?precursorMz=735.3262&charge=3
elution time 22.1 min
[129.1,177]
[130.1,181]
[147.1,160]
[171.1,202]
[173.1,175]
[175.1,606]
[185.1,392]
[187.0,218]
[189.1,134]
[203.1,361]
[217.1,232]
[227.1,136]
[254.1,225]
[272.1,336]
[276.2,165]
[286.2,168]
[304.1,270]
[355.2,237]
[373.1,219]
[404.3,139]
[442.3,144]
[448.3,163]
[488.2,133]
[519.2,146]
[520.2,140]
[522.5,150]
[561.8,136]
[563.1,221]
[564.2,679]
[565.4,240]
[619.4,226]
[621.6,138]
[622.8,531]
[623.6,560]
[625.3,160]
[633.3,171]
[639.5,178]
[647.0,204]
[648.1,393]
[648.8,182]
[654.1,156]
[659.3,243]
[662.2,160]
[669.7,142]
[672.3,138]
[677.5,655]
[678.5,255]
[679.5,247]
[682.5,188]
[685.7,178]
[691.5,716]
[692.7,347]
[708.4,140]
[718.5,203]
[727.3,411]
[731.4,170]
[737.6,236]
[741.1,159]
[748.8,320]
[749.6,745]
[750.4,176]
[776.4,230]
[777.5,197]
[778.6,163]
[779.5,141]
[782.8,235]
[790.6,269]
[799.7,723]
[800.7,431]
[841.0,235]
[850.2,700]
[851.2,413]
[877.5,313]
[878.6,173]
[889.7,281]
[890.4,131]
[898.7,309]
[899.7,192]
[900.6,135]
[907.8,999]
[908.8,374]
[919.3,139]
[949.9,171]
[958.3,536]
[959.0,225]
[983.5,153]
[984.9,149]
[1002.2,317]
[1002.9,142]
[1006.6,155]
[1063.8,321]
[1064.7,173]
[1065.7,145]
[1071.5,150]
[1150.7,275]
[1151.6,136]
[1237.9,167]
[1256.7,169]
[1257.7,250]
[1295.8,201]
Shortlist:
1. DSSTDTTDSGSSGETVIC(cam)TRK	secure
Precursor error: +1.0 ppm; Bond coverage: 18 of 20; Source protein: Uncharacterized protein (TGME49_320030, A0A125YRH1); Residues: 26-46; Organism: Toxoplasma gondii
Annotated peaks:
129.1  y1-H2O
147.1  y1
175.1  a2
185.1  b2-H2O
203.1  b2
272.1  b3-H2O
373.1  b4-H2O
404.3  y3
488.2  b5-H2O
564.2  y4
565.4  y4 13C
619.4  y11²⁺
648.1  y12²⁺
677.5  y5
678.5  y5 13C
691.5  y13²⁺
708.4  b7
748.8  y14²⁺
776.4  y6
799.7  y15²⁺
850.2  y16²⁺
877.5  y7
878.6  y7 13C
907.8  y17²⁺
958.3  y18²⁺
1006.6  y8
1063.8  y9
1064.7  y9 13C
1150.7  y10
1151.6  y10 13C

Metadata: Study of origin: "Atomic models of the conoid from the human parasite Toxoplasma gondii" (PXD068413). Taxonomy: Toxoplasma gondii. Digestion enzyme: trypsin. MS instrument: Orbitrap Eclipse. Low-resolution MS/MS; allow 0.5 m/z on fragment masses.